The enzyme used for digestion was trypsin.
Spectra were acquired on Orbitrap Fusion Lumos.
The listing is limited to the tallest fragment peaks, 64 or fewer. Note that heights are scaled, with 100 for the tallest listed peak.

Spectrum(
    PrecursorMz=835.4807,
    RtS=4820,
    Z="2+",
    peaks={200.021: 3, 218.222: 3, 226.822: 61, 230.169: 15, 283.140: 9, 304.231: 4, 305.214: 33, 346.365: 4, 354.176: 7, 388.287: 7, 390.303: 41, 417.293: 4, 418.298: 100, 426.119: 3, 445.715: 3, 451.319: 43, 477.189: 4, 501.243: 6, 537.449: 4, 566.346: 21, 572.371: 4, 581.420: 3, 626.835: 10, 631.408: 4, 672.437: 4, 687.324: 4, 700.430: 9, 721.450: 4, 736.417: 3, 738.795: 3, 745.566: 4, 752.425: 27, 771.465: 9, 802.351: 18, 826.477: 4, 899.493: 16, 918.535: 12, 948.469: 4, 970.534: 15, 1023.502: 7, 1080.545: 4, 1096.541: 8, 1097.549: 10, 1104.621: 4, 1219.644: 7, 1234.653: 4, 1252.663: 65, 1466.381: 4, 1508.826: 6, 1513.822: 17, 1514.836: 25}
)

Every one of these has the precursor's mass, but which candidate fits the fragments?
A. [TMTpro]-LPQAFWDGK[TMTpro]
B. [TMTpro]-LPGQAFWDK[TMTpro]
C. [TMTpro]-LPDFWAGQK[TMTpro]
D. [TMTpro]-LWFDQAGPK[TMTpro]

Candidate B. Matched b and y ions: 5 for A, 14 for B, 5 for C and 5 for D.

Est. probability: 0.99
Ions assigned: 418.298 [b1], 1252.663 [y8], 451.319 [y1], 390.303 [a1], 305.214 [cleaved tag], 752.425 [y3], 566.346 [y2], 899.493 [y4], 970.534 [y5], 918.535 [b6], 626.835 [y8^2], 700.430 [b4], 771.465 [b5], 283.140 [internal-PGQ], 1219.644 [b8], 354.176 [internal-PGQA], 501.243 [internal-PGQAF], 687.324 [internal-PGQAFW], 826.477 [precursor-H2O^2], 672.437 [a4], 1104.621 [b7], 572.371 [b3], 1234.653 [y8-H2O]